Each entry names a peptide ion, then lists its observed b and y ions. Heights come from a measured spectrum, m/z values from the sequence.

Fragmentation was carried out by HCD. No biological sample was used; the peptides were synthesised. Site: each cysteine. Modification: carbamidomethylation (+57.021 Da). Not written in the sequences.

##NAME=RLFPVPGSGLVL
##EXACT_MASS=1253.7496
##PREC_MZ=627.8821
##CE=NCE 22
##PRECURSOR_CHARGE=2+
m/z, Relative, label
132.102, 4, y1
231.170, 34, y2
270.192, 2, b2
344.254, 1, y3
355.721, 1, b6++
384.232, 3, b7++
401.276, 1, y4
417.261, 9, b3
427.748, 1, b8++
456.259, 13, b9++
488.308, 1, y5
512.801, 80, b10++
514.314, 1, b4
545.329, 1, y6
562.335, 80, b11++
613.382, 75, b5
642.382, 52, y7
710.435, 1, b6
741.451, 1, y8
767.456, 2, b7
838.503, 6, y9
854.488, 4, b8
911.510, 37, b9
985.572, 2, y10
1024.594, 100, b10
1123.662, 9, b11
END

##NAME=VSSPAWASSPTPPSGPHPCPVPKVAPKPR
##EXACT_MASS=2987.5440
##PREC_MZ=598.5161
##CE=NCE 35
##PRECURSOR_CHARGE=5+
m/z, Relative, label
175.119, 9, y1
187.108, 12, b2
249.163, 7, y4++
272.172, 7, y2
274.140, 2, b3
284.682, 7, y5++
334.216, 6, y6++
371.193, 2, b4
398.264, 2, y7++
400.267, 2, y3
446.790, 35, y8++
449.264, 8, y12+++
497.319, 33, y4
544.851, 9, y10++
568.357, 25, y5
575.319, 7, y16+++
607.670, 41, y17+++
624.866, 2, y11++
628.309, 8, b6
640.021, 100, y18+++
667.425, 24, y6
673.392, 16, y12++
673.703, 3, y19+++
699.346, 5, b7
706.054, 2, y20+++
790.448, 3, y14++
795.520, 6, y7
818.959, 3, y15++
822.394, 2, b17++
862.475, 5, y16++
873.410, 5, b9
892.573, 49, y8
911.001, 23, y17++
959.528, 17, y18++
1010.051, 2, y19++
1058.578, 2, y20++
1088.694, 7, y10
1345.777, 6, y12
END

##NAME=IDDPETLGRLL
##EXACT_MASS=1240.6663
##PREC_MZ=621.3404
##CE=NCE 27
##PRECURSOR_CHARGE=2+
m/z, Relative, label
132.102, 22, y1
229.118, 33, b2
245.186, 10, y2
344.145, 43, b3
401.287, 4, y3
449.771, 96, y8++
458.309, 56, y4
499.251, 7, b9++
507.285, 29, y9++
555.793, 9, b10++
570.241, 9, b5
571.393, 30, y5
672.440, 42, y6
784.372, 8, b7
801.483, 22, y7
898.536, 100, y8
1013.563, 38, y9
1110.579, 4, b10
1128.589, 34, y10
END

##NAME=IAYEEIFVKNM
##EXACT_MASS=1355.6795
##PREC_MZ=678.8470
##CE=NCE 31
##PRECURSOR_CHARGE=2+
m/z, Relative, label
150.058, 15, y1
185.128, 68, b2
264.101, 36, y2
348.192, 20, b3
392.196, 100, y3
477.234, 11, b4
491.265, 36, y4
586.786, 4, y9++
606.277, 32, b5
622.305, 1, y10++
638.333, 48, y5
719.361, 14, b6
751.417, 24, y6
866.429, 8, b7
880.460, 29, y7
965.498, 6, b8
1009.502, 24, y8
1172.566, 37, y9
1207.636, 2, b10
1243.603, 20, y10
END